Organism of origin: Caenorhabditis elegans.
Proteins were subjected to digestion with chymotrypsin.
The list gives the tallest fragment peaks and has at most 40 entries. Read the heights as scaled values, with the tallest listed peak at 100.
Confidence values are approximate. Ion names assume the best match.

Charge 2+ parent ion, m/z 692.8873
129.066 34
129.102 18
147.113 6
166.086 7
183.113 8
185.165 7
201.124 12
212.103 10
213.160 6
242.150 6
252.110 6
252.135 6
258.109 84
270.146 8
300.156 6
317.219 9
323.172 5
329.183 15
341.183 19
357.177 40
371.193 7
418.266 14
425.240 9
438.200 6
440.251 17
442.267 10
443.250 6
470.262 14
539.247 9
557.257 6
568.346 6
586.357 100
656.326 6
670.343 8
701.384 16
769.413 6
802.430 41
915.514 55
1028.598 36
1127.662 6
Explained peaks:
y1 +K: 147.11
y3 +AV: 317.22
y4 +T: 418.27
y6 +PA: 586.36
y7 +D: 701.38
y8 +T: 802.43
y9 +L: 915.51
y10 +I: 1028.60
y11 +V: 1127.66
b2 +GA: 129.07
b3 +E: 258.11
b4 +V: 357.18
b5 +I: 470.26
y1-H2O: 129.10
y6-H2O: 568.35
a4: 329.18
a5: 442.27
internal VI-CO: 185.17
internal VI: 213.16
internal PAT-H2O: 252.14
internal PAT: 270.15
internal AEV: 300.16
internal PATA: 341.18
internal PATAV: 440.25
internal ILTD: 443.25
Candidate peptides:
1. GAEVILTDPATAVK [0.99]
Formula: C61H105N15O21
Calculated mass: 1383.7609 Da
Precursor error: -0.6 ppm
Matched intensity: 84%
Backbone bonds with an ion: 10 of 13
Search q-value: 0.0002
Order not shown by the fragments: G1-A2, P9-A10, A12-V13